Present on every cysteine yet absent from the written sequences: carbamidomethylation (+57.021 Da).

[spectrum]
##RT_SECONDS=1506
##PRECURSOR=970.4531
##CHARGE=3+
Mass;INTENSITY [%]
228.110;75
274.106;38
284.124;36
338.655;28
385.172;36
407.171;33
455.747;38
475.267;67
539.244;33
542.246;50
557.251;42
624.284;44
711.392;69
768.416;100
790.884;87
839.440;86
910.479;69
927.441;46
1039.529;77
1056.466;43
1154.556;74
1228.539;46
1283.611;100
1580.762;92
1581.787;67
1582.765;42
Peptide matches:
1. PEGTTAEEAGIGDTPSLEDEAAGHVTQAR - 99%
Mods: none | Formula: C119H189N35O50 | Calculated mass: 2908.3323 Da | Precursor error: +1.8 ppm | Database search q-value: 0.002 | Protein's organism: Homo sapiens | Order taken from the database: P1-G3, T5-A6, E7-I11, G12-D13, P15-L17, H24-V25, T26-R29
Assignments: [(768.416, "y(7)"), (1283.611, "y(12)"), (1580.762, "y(15)"), (790.884, "y(15)^2"), (839.440, "y(8)"), (1039.529, "y(10)"), (1154.556, "y(11)"), (711.392, "y(6)"), (910.479, "y(9)"), (475.267, "y(4)"), (542.246, "internal PSLED"), (1228.539, "b(13)"), (927.441, "y(18)^2"), (1056.466, "b(11)"), (557.251, "b(6)"), (274.106, "internal GDT"), (455.747, "y(9)^2"), (385.172, "b(4)"), (284.124, "b(3)"), (539.244, "b(6)-H2O")]

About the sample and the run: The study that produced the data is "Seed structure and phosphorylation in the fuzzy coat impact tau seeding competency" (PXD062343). The sample was prepared from Homo sapiens. Recorded for this sample: treatment: GSK3 beta + SAPK4 (MAPK13) + CK1 delta kinases. Enzyme: trypsin. MS2 spectra: HCD, acquired on Orbitrap Exploris 480.